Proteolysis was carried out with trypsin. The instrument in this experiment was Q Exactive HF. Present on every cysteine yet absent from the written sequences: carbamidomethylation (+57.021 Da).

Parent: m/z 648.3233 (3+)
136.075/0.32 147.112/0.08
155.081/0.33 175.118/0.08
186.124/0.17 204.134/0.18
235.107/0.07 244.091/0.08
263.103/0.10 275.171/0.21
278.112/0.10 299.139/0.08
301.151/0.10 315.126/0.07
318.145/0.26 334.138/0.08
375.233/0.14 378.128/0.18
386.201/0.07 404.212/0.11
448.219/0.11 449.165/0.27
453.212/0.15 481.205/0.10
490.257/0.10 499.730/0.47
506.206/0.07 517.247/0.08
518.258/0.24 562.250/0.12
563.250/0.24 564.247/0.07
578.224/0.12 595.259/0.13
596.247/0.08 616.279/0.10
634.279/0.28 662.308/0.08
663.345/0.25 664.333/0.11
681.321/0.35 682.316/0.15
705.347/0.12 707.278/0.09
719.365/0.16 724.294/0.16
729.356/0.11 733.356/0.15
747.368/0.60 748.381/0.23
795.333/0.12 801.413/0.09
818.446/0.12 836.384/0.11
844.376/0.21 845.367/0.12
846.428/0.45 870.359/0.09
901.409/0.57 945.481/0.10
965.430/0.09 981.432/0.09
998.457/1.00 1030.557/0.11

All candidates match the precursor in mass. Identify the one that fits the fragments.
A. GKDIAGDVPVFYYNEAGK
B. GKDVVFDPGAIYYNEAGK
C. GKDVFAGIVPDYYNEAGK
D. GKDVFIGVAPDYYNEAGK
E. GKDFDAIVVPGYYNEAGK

Answer: E

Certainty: 99%
Matched peaks:
136.075 → imm Y
147.112 → y1
155.081 → PG internal
186.124 → b2
204.134 → y2
235.107 → DF-CO internal
244.091 → NE internal
263.103 → DF internal
275.171 → y3
278.112 → YN internal
301.151 → b3
318.145 → PGY internal
334.138 → FDA internal
378.128 → DFD internal
386.201 → y4-H2O
404.212 → y4
448.219 → b4
449.165 → DFDA internal
481.205 → PGYY internal
499.730 → y9++
518.258 → y5
563.250 → b5
616.279 → b6-H2O
634.279 → b6
681.321 → y6
724.294 → PGYYNE internal
729.356 → b7-H2O
747.368 → b7
748.381 → y14++
818.446 → a8
844.376 → y7
846.428 → b8
901.409 → y8
981.432 → y9-NH3
998.457 → y9